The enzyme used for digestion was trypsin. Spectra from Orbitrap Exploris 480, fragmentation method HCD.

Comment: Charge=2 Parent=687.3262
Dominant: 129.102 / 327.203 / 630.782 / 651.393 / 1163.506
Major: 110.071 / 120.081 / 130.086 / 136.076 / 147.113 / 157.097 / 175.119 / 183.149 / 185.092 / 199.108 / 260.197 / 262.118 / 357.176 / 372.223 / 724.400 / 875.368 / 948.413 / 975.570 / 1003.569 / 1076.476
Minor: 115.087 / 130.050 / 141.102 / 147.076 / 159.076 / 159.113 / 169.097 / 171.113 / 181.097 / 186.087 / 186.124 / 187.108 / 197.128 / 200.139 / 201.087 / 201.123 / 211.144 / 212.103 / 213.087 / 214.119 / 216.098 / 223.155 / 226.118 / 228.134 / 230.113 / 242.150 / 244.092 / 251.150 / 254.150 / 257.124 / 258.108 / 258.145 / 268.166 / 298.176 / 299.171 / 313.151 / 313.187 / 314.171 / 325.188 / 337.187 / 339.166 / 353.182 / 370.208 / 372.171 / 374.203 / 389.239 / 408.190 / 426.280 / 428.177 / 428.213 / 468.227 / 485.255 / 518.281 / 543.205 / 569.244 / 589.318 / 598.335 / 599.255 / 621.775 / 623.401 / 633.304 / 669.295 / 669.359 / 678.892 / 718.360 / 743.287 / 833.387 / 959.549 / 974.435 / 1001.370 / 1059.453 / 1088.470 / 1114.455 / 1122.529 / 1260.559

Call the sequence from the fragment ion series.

The precursor appears at m/z 687.3262 with charge 2+; its neutral mass is 1372.638 Da.

Starting from water plus a proton (19.018), the y series reads from the C-terminus:
y1 147.113: +128.095 = K
y2 260.197: +113.084 = L/I
y3 389.239: +129.042 = E
y4 518.281: +129.042 = E
y5 589.318: +71.037 = A
y6 718.360: +129.042 = E
y7 833.387: +115.027 = D
y8 948.413: +115.026 = D
y9 1076.476: +128.063 = Q
y10 1163.506: +87.030 = S
y11 1260.559: +97.053 = P
Intact peptide (MH+) less the final y ion: 113.09 = L/I

b series, reading in from the N-terminus, initial value a proton (1.007):
b2 211.144: +210.137 = maybe L/I + P; order not shown
b3 298.176: +87.032 = S
b 1114.455: +816.279 = a gap that this step does not resolve
Last b -> MH+ - H2O (whole peptide): 241.18 = maybe K + L/I; order not shown

Peptide matched to the spectrum: LPSQDDEAEELK, computed mass 1372.636 Da. The mass differences alone cannot distinguish L from I.

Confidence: 0.99
Matched peaks:
mz,ion
129.102,y1-H2O
130.086,y1-NH3
147.113,y1
183.149,a2
211.144,b2
260.197,y2
298.176,b3
313.151,int PSQ
389.239,y3
408.190,y7-H2O++
428.177,int PSQD
518.281,y4
543.205,int PSQDD
589.318,y5
621.775,y11-H2O++
630.782,y11++
718.360,y6
833.387,y7
948.413,y8
1059.453,y9-NH3
1076.476,y9
1114.455,b10
1163.506,y10
1260.559,y11